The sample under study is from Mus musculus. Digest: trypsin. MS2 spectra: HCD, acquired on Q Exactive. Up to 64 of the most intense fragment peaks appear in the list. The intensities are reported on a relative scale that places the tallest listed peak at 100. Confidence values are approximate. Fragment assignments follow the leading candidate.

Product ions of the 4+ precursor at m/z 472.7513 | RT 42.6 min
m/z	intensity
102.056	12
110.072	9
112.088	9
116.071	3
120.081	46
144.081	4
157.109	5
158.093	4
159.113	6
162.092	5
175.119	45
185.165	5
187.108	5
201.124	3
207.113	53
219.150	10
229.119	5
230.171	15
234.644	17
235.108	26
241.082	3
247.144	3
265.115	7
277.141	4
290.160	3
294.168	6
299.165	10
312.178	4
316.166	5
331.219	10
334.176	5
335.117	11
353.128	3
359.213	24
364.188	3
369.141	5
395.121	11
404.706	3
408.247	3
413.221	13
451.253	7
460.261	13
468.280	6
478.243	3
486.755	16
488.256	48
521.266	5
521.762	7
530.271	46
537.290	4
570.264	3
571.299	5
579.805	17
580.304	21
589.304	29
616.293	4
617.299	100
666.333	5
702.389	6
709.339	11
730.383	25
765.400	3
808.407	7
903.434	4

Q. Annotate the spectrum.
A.
- 175.119: y1 +R
- 331.219: y2 +R
- 468.280: y3 +H
- 234.644: y3^2
- 299.165: y4^2 +E
- 413.221: y6^2 +VE
- 486.755: y7^2 +F
- 530.271: y8^2 +S
- 579.805: y9^2 +V
- 359.213: b1 +[+229.1629]-E
- 488.256: b2 +E
- 617.299: b3 +E
- 730.383: b4 +I
- 157.109: y1-H2O
- 158.093: y1-NH3
- 451.253: y3-NH3
- 290.160: y4-H2O^2
- 709.339: y5-NH3
- 808.407: y6-NH3
- 404.706: y6-NH3^2
- 478.243: y7-NH3^2
- 521.266: y8-H2O^2
- 521.762: y8-NH3^2
- 460.261: a2
- 589.304: a3
- 702.389: a4
- 159.113: int(VS-CO)
- 187.108: int(VS)
- 201.124: int(VE-CO)
- 207.113: int(SF-CO)
- 219.150: int(FV-CO)
- 229.119: int(VE)
- 235.108: int(SF)
- 247.144: int(FV)
- 294.168: int(HR)
- 316.166: int(VSF-H2O)
- 334.176: int(VSF)
- 102.056: imm(E)
- 110.072: imm(H)
- 112.088: imm(R-NH3)
- 120.081: imm(F)
- 230.171: whole tag
- 580.304: y9^2 isotope

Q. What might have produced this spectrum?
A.
* [+229.1629]-EEEIVSFVEEHRR [99%]